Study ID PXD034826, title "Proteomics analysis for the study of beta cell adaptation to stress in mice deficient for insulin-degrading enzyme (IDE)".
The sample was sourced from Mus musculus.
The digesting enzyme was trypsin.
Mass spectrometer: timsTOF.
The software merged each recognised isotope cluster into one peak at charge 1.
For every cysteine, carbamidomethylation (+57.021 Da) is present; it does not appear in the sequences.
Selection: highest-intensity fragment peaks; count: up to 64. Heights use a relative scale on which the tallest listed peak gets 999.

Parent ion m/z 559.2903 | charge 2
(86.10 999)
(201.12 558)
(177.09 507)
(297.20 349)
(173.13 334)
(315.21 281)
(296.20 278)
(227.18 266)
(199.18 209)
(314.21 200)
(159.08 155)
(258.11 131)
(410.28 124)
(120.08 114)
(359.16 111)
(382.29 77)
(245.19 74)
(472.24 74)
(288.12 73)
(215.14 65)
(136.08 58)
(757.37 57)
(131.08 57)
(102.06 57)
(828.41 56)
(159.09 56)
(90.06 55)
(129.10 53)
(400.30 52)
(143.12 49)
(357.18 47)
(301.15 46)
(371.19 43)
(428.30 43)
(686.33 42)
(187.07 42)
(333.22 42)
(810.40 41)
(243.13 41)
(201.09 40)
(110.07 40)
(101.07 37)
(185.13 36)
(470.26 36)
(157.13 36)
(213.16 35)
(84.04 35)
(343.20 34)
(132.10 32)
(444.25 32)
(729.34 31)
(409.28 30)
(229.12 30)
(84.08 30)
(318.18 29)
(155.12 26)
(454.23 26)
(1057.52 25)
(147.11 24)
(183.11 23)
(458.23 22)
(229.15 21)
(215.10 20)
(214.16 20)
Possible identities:
1) TGEAIVDAALSA | 99%
Modifications: none
Formula: C47H80N12O19
Calculated monoisotopic mass: 1116.5663 Da
Error: -0.2 ppm
Protein match: Protein disulfide-isomerase A6 (Pdia6, Q922R8)
Organism: Mus musculus
Neutral mass: 1116.566 Da
Order taken from the database: T1-G2, V6-D7
What each peak is:
mz,ion
84.04,imm E-H2O
86.10,imm L/I
90.06,y1
102.06,imm E
131.08,a2
159.08,b2
177.09,y2
258.11,internal GEA
288.12,b3
343.20,y4-H2O
357.18,internal VDAA
359.16,b4
371.19,internal GEAI
444.25,a5
454.23,b5-H2O
472.24,b5
686.33,b7
757.37,b8
810.40,b9-H2O
828.41,b9